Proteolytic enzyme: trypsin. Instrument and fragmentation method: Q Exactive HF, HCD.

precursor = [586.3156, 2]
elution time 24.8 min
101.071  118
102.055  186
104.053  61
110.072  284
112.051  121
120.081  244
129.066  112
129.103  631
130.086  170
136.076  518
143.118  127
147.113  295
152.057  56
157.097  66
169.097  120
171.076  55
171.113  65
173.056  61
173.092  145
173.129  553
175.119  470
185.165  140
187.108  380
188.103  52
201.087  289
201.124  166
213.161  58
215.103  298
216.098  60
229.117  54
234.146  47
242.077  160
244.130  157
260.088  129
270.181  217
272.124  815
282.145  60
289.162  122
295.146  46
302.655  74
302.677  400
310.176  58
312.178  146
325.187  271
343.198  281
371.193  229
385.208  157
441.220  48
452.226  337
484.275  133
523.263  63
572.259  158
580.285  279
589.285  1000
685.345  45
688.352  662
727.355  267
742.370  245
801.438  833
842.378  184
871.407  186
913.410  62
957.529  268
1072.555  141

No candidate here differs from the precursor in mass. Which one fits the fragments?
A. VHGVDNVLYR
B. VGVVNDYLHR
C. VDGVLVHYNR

C fits best. Matching b and y ions: 2 for A, 4 for B and 12 for C.

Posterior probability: 99%
Peak annotations: immonium H 110.07, int(GV-CO) 129.10, immonium Y 136.08, int(GV) 157.10, int(DG) 173.06, y(1)+ 175.12, int(VL-CO) 185.17, a(2)+ 187.11, int(VL) 213.16, b(2)+ 215.10, a(3)+ 244.13, int(GVL) 270.18, b(3)+ 272.12, y(2)+ 289.16, a(4)+ 343.20, b(4)+ 371.19, int(DGVL) 385.21, y(3)+ 452.23, b(5)+ 484.28, y(4)-NH3+ 572.26, y(4)+ 589.29, y(5)+ 688.35, y(6)+ 801.44, y(8)+ 957.53, y(9)+ 1072.56